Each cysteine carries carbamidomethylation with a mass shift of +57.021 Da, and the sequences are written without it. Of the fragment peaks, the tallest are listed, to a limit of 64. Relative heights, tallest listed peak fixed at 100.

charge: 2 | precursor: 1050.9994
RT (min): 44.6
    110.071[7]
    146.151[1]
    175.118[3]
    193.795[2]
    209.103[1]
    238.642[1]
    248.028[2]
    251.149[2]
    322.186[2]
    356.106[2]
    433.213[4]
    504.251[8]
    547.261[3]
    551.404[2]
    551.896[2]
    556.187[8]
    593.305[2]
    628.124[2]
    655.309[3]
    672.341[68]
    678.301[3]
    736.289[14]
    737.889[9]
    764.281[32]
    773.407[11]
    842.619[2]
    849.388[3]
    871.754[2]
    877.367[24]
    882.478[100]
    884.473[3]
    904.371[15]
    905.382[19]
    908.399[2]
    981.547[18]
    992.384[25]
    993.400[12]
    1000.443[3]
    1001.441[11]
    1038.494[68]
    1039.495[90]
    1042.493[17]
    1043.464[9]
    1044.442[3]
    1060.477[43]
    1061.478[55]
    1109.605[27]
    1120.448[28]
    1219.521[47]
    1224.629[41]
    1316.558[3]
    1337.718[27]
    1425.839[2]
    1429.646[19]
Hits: {"(pyro)-QAEEDAHLDGAVPIPAASGNGV": "fairly high"}
Elemental formula: C89H137N25O34
Theoretical neutral mass: 2099.9760 Da
Mass error: +3.9 ppm
Share of listed intensity explained: 59%
Backbone bonds with an ion: 10 of 21
Protein: Enolase-phosphatase E1 (ENOPH1, Q9UHY7)
Position in protein: 62-83
Taxon: Homo sapiens
Precursor neutral mass: 2099.984 Da
Stretches of unproven order: Q1-D5, G10-A11, P15-A16, A17-V22
What each peak is: 504.251 [y6]; 672.341 [y8]; 882.478 [y10]; 981.547 [y11]; 1109.605 [y13]; 1224.629 [y14]; 1337.718 [y15]; 737.889 [y16++]; 773.407 [y17++]; 556.187 [b5]; 764.281 [b7]; 877.367 [b8]; 992.384 [b9]; 1120.448 [b11]; 1219.521 [b12]; 1316.558 [b13]; 1429.646 [b14]; 655.309 [y8-NH3]; 736.289 [a7]; 1042.493 [precursor-NH3++]; 209.103 [int(AH)]; 251.149 [int(HL)]; 110.071 [imm H]

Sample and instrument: The sample derives from Homo sapiens. Fragmentation used: HCD.